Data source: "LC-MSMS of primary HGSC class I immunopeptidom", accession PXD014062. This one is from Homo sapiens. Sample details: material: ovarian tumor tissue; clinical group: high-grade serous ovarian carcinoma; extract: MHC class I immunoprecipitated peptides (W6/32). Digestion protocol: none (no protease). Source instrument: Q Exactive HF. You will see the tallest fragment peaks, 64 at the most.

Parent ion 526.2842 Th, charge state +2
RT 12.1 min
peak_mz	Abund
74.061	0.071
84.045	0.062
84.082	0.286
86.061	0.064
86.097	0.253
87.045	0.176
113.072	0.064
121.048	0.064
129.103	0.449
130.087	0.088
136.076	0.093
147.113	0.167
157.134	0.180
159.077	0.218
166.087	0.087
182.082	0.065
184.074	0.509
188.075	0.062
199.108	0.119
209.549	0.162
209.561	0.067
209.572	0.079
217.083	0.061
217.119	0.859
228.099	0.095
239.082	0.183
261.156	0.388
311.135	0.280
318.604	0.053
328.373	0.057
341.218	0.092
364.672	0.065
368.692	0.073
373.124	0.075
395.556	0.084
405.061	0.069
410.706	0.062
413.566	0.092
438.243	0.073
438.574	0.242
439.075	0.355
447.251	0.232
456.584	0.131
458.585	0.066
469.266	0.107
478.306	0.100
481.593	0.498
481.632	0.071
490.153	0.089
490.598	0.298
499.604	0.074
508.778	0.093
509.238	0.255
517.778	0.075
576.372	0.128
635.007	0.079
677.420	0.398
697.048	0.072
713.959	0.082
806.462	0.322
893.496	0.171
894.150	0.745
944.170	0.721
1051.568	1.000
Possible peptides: {"GTSETSKTLK": "secure"}
Calculated monoisotopic mass: 1050.5557 Da
Matched intensity: 32%
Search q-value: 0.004
Protein match: E3 SUMO-protein ligase RanBP2 (RANBP2, P49792)
Taxon: Homo sapiens
Observed mass: 1050.554 Da
Fragment assignments: parent 1051.568, y(1)-H2O 129.103, y(6) 677.420, y(7) 806.462, immonium K-NH3 84.082, immonium L/I 86.097, y(8)++ 447.251, b(2) 159.077, y(8) 893.496, y(1) 147.113, y(5) 576.372, b(3)-H2O 228.099, y(1)-NH3 130.087, y(8)-H2O++ 438.243, immonium T 74.061, immonium E-H2O 84.045